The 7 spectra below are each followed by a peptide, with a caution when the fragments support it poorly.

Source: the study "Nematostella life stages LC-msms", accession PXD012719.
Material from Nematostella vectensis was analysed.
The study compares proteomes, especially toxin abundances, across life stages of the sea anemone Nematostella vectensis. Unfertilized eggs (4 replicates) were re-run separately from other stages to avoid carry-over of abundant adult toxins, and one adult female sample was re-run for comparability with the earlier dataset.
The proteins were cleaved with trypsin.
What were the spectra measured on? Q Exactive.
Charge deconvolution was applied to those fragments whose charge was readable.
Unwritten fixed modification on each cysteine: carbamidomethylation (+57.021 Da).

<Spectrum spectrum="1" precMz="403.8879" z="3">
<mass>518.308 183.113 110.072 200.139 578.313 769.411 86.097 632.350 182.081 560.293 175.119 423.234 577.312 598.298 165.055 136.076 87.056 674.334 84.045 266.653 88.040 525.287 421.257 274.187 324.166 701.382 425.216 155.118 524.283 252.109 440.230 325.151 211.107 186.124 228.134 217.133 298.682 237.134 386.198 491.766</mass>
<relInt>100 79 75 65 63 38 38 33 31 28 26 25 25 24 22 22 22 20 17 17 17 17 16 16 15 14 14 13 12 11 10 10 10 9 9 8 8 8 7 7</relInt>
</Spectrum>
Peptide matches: no reliable match

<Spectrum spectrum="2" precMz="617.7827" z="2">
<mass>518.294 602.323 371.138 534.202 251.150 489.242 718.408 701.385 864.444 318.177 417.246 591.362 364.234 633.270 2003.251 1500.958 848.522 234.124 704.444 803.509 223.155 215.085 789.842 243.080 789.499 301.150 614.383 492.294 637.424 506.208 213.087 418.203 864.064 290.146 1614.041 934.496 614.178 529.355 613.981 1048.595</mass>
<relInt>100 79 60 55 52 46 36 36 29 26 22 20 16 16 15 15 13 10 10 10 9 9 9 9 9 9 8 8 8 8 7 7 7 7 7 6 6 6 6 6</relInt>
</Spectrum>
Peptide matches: unidentified

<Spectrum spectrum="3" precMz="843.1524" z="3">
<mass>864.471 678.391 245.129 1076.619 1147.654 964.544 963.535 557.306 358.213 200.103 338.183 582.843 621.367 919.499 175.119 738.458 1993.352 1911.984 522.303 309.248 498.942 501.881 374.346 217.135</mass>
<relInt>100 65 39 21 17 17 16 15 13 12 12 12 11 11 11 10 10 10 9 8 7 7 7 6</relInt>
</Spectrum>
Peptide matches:
1. AQPFIPIGILGTTAAIVWGVIAYR (confidence 90%)
Chemical formula: C122H191N29O29; Monoisotopic mass: 2526.4363 Da; Explained intensity: 82%; Residues the ladder does not order: A1-Q2, P3-I5, P6-A14, I21-A22
Marked peaks: y1 175.119, y2 338.183, y4 522.303, y5 621.367, y6 678.391, y7 864.471, y8 963.535, y9 1076.619, y10 1147.654, b2 200.103, b5 557.306, int. PF-28 217.135, int. PF 245.129, int. PFI 358.213, y8 13C 964.544

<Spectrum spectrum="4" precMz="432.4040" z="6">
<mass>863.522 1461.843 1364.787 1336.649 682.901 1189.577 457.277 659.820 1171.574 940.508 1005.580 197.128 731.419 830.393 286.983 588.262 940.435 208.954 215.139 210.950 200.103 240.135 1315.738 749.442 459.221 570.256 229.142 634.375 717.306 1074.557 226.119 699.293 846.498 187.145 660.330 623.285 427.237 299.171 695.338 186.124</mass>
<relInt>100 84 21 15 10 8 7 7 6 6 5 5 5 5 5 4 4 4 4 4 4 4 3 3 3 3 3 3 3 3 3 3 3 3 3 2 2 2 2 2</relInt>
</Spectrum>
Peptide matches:
1. VAQLEEGKSADPPAKKPEEKPAAAK (confidence 90%)
Chemical formula: C113H189N31O38; Monoisotopic mass: 2588.3810 Da; Explained intensity: 40%; Residues the ladder does not order: V1-Q3, L4-D11, A14-K16, P17-K20, P21-K25
Marked peaks: y5 457.277, y5(2+) 229.142, y9 940.508, y12(2+) 634.375, y13 1364.787, y13(2+) 682.901, y14 1461.843, y14(2+) 731.419, b3 299.171, int. PAA 240.135

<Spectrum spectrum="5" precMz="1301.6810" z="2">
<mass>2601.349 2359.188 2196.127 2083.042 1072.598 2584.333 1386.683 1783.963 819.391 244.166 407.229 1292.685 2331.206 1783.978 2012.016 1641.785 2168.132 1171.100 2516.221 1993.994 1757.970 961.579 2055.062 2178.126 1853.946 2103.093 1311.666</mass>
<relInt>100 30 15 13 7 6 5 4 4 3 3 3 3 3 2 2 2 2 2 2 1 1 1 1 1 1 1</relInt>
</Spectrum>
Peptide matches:
1. LKEEFGDHSIRDVDVLSAALYPK (confidence 90%)
Chemical formula: C117H184N30O37; Monoisotopic mass: 2601.3439 Da; Explained intensity: 43%; Residues the ladder does not order: L1-E4, F5-D7, H8-D14, V15-L16, S17-A18, P22-K23
Marked peaks: y2 244.166, y3 407.229, y9 961.579, y16 1783.963, y19 2103.093, b7 819.391, b14 1641.785, b16 1853.946, b18 2012.016, b19 2083.042, b20 2196.127, b21 2359.188, b18-18 1993.994, b20-18 2178.126, b21-18(2+) 1171.100, a19 2055.062, a20 2168.132, a21 2331.206, p-18(2+) 1292.685

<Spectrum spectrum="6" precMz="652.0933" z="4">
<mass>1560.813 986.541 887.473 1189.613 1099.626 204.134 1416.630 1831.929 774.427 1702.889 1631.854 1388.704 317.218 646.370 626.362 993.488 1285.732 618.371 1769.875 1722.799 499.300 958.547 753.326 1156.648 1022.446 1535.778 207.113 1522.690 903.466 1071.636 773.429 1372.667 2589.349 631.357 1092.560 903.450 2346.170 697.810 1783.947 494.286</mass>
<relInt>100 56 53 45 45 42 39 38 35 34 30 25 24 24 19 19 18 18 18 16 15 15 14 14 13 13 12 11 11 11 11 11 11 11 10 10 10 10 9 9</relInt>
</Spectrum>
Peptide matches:
1. LRQTFQEAAPFRDLETAHYALK (confidence 90%)
Chemical formula: C118H181N33O34; Monoisotopic mass: 2604.3449 Da; Explained intensity: 24%; Residues the ladder does not order: L1-T4, A9-A17, H18-A20, L21-K22
Marked peaks: y5 631.357, y14 1631.854, y15 1702.889, y16 1831.929, b4 499.300, b5 646.370, b6 774.427, b7 903.466, b20 2346.170, a5 618.371

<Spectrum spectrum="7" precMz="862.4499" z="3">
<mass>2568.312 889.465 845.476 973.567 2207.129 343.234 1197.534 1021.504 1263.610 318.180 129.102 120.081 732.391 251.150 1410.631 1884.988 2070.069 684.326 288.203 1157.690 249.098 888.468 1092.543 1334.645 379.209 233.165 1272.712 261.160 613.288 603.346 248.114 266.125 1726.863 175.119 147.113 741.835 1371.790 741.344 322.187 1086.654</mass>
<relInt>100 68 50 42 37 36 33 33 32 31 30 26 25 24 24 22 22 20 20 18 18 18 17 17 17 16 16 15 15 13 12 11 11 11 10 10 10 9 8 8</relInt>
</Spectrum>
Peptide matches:
1. QHLHGGAPETADVDALKLEVSELR (confidence 99%)
Chemical formula: C111H181N33O38; Monoisotopic mass: 2584.3245 Da; Explained intensity: 51%; Residues the ladder does not order: Q1-H2, G5-A7, P8-D12, V20-E22
Marked peaks: y1 175.119, y2 288.203, y5 603.346, y6 732.391, y7 845.476, y8 973.567, y9 1086.654, y10 1157.690, y11 1272.712, y12 1371.790, y17 1884.988, y20 2070.069, y21 2207.129, b2 266.125, b3 379.209, b2-18 248.114, b2-17 249.098, b6-17 613.288, b7-17 684.326, b12-17 1197.534, b14-18 1410.631, b15-18(2+) 741.344, b15-17(2+) 741.835, int. HL 251.150